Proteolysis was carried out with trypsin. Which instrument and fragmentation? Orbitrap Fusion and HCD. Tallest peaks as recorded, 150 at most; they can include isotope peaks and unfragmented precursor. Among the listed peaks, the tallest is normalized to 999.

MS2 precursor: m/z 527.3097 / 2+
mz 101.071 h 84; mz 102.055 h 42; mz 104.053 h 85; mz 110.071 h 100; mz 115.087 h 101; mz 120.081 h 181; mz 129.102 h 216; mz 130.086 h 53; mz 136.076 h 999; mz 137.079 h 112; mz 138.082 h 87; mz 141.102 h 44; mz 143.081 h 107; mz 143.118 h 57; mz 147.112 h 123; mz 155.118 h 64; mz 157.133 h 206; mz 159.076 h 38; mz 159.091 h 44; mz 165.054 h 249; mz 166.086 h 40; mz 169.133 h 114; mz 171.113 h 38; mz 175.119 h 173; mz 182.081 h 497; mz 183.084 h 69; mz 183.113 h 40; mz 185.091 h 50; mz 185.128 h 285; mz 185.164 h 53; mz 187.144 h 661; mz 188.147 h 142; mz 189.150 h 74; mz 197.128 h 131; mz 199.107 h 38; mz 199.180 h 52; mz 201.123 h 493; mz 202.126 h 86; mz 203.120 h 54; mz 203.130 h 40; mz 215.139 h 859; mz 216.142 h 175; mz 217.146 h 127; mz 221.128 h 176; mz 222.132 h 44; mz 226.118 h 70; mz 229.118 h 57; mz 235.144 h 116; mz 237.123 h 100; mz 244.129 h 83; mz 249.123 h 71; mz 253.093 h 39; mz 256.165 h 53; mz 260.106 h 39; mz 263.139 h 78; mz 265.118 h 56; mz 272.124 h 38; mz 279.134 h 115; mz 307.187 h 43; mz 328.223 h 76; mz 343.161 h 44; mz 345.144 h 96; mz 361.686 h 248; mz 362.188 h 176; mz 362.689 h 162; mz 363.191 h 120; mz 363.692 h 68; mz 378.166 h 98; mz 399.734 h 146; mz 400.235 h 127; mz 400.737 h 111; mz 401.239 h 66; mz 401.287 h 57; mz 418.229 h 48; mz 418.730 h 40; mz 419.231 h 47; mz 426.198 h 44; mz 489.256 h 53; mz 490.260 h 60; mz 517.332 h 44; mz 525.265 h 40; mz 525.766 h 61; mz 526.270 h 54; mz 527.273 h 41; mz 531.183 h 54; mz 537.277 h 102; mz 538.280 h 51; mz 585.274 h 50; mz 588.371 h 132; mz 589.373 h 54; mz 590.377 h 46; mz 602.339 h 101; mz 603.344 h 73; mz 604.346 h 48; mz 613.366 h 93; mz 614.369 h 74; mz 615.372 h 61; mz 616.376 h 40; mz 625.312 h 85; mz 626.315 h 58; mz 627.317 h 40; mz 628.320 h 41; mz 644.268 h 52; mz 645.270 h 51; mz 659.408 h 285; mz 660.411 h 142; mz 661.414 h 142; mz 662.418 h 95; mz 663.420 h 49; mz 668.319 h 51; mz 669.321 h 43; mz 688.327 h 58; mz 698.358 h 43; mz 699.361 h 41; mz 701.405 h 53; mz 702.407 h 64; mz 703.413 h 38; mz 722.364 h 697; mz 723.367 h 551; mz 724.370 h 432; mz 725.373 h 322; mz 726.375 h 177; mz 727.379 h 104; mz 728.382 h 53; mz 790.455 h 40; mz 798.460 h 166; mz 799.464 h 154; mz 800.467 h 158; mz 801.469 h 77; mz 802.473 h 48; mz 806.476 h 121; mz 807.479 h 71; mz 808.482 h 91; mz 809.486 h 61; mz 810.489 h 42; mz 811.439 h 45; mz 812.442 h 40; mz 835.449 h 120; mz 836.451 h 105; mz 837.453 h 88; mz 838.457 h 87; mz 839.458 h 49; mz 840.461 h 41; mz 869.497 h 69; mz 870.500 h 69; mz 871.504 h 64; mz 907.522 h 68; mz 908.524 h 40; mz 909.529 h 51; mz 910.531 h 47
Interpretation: ALAPVLWQR
Reliability: medium, 70%
Alternatives: none found
Interpreted peaks:
- 101.071: immonium Q
- 157.133: a2
- 159.091: immonium W
- 175.119: y1
- 185.128: b2
- 256.165: b3
- 399.734: y6^2
- 400.235: y6^2+i
- 400.737: y6^2+2i
- 401.239: y6^2+3i
- 489.256: y3
- 602.339: y4
- 603.344: y4+i
- 604.346: y4+2i
- 701.405: y5
- 798.460: y6
- 799.464: y6+i
- 800.467: y6+2i
- 801.469: y6+3i
- 869.497: y7
- 870.500: y7+i
- 871.504: y7+2i